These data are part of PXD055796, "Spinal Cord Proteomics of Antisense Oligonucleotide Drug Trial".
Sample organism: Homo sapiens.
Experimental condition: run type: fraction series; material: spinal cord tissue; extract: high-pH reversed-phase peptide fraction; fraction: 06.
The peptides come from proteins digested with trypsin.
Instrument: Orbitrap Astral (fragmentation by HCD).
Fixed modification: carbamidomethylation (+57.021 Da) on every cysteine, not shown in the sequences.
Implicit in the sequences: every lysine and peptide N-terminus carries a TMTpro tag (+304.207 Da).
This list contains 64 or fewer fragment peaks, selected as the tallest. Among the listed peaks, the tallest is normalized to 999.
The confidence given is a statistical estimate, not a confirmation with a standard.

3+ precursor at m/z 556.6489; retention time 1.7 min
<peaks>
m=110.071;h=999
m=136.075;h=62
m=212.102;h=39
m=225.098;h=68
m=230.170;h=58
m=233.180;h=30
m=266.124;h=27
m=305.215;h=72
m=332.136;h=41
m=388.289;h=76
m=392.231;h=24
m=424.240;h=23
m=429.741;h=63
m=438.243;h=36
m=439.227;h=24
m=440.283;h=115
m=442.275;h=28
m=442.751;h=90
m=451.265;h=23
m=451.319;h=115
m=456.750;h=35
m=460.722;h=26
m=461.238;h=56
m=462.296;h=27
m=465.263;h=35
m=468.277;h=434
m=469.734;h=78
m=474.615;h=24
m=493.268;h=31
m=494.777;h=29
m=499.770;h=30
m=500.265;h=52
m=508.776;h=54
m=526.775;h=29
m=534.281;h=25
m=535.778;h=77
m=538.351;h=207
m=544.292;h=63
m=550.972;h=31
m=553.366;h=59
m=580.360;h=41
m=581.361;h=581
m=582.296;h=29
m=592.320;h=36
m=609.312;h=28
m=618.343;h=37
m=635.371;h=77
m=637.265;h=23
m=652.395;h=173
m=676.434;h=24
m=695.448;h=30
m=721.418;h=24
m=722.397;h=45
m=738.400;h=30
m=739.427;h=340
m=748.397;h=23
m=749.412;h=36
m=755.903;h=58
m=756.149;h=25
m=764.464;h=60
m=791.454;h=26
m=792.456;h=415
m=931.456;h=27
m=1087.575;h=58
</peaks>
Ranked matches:
  YIPNHSNSK	99%
Modifications: only the fixed ones
Molecular formula: C62[13C]14H120N16[15N]4O21
Error: -2.4 ppm
Intensity explained: 79%
Bonds covered: 7 of 8
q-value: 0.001
Taxon: Homo sapiens
Assignments:
<peaks>
m=110.071;h=999 <imm(H)>
m=136.075;h=62 <imm(Y)>
m=212.102;h=39 <internal PN>
m=225.098;h=68 <internal HS>
m=230.170;h=58 <unknown>
m=233.180;h=30 <unknown>
m=266.124;h=27 <unknown>
m=305.215;h=72 <cleaved tag>
m=332.136;h=41 <unknown>
m=388.289;h=76 <unknown>
m=392.231;h=24 <unknown>
m=424.240;h=23 <unknown>
m=429.741;h=63 <y(5)-H2O(2+)>
m=438.243;h=36 <unknown>
m=439.227;h=24 <unknown>
m=440.283;h=115 <a(1)>
m=442.275;h=28 <unknown>
m=442.751;h=90 <unknown>
m=451.265;h=23 <unknown>
m=451.319;h=115 <y(1)>
m=456.750;h=35 <b(5)-NH3(2+)>
m=460.722;h=26 <unknown>
m=461.238;h=56 <unknown>
m=462.296;h=27 <unknown>
m=465.263;h=35 <b(5)(2+)>
m=468.277;h=434 <b(1)>
m=469.734;h=78 <unknown>
m=474.615;h=24 <unknown>
m=493.268;h=31 <unknown>
m=494.777;h=29 <unknown>
m=499.770;h=30 <b(6)-H2O(2+)>
m=500.265;h=52 <b(6)-NH3(2+)>
m=508.776;h=54 <b(6)(2+)>
m=526.775;h=29 <unknown>
m=534.281;h=25 <unknown>
m=535.778;h=77 <y(7)-NH3(2+)>
m=538.351;h=207 <y(2)>
m=544.292;h=63 <y(7)(2+)>
m=550.972;h=31 <p-NH3(3+)>
m=553.366;h=59 <a(2)>
m=580.360;h=41 <unknown>
m=581.361;h=581 <b(2)>
m=582.296;h=29 <unknown>
m=592.320;h=36 <y(8)-NH3(2+)>
m=609.312;h=28 <b(8)(2+)>
m=618.343;h=37 <unknown>
m=635.371;h=77 <y(3)-NH3>
m=637.265;h=23 <internal PNHSNS>
m=652.395;h=173 <y(3)>
m=676.434;h=24 <unknown>
m=695.448;h=30 <unknown>
m=721.418;h=24 <y(4)-H2O>
m=722.397;h=45 <y(4)-NH3>
m=738.400;h=30 <unknown>
m=739.427;h=340 <y(4)>
m=748.397;h=23 <unknown>
m=749.412;h=36 <unknown>
m=755.903;h=58 <unknown>
m=756.149;h=25 <unknown>
m=764.464;h=60 <a(4)>
m=791.454;h=26 <unknown>
m=792.456;h=415 <b(4)>
m=931.456;h=27 <unknown>
m=1087.575;h=58 <y(7)>
</peaks>